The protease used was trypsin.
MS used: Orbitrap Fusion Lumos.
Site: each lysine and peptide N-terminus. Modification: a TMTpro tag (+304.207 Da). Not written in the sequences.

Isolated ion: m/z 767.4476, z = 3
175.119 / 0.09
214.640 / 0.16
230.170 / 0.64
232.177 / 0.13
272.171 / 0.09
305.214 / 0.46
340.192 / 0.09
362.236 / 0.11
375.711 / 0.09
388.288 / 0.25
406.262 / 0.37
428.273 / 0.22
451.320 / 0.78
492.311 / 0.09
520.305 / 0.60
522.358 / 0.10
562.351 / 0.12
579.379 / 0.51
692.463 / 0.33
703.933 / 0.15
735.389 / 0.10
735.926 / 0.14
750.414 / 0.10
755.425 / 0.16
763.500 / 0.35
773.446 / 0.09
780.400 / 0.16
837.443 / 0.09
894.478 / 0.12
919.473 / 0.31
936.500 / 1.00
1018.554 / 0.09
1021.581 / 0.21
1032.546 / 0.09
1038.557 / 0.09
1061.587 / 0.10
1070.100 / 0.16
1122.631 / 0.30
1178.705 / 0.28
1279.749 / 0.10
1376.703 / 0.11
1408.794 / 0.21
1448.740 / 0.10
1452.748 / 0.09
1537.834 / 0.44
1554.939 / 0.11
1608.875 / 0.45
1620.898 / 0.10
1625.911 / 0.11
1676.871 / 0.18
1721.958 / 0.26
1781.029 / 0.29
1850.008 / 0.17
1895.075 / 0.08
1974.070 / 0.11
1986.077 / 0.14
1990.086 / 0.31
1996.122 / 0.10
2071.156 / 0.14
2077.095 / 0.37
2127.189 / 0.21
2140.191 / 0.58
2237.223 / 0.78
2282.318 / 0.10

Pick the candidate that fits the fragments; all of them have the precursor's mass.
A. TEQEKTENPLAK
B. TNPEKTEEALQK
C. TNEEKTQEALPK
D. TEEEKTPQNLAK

Final answer: B, TNPEKTEEALQK.

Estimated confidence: confident, 99%
Fragment matches:
  305.214 whole tag
  406.262 b1
  451.320 y1
  492.311 a2
  520.305 b2
  562.351 y2-NH3
  579.379 y2
  692.463 y3
  763.500 y4
  773.446 int NPEK
  1021.581 y6
  1122.631 y7
  1178.705 b5
  1279.749 b6
  1408.794 b7
  1537.834 b8
  1554.939 y8
  1608.875 b9
  1721.958 b10
  1781.029 y10
  1850.008 b11
  1895.075 y11